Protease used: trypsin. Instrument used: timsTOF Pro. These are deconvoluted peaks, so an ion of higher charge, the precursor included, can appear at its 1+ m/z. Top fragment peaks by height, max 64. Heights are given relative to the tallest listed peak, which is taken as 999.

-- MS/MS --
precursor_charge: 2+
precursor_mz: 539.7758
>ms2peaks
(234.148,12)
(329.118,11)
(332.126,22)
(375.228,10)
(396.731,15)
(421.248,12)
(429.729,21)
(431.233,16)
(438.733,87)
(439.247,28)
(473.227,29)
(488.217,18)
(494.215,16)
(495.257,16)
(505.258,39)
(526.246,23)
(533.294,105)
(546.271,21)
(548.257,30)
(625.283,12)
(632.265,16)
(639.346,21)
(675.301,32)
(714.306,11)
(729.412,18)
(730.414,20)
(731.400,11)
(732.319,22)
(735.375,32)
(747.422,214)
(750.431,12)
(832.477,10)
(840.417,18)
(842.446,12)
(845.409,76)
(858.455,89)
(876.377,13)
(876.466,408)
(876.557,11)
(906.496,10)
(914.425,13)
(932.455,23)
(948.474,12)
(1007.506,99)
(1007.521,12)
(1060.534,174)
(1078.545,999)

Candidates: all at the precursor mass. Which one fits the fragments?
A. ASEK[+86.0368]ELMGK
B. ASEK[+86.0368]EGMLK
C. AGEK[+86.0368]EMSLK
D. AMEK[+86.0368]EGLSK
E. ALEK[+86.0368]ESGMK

D, AMEK[+86.0368]EGLSK.

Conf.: 90%
Explained peaks: 234.148: y2 | 332.126: b3 | 429.729: y7-H2O²⁺ | 438.733: y7²⁺ | 473.227: int. EK[+86.0368]E | 495.257: y8-H2O²⁺ | 533.294: y5 | 675.301: b5 | 714.306: b6-H2O | 729.412: y6-H2O | 732.319: b6 | 747.422: y6 | 845.409: b7 | 858.455: y7-H2O | 876.466: y7 | 914.425: b8-H2O | 1007.506: y8 | 1078.545: prec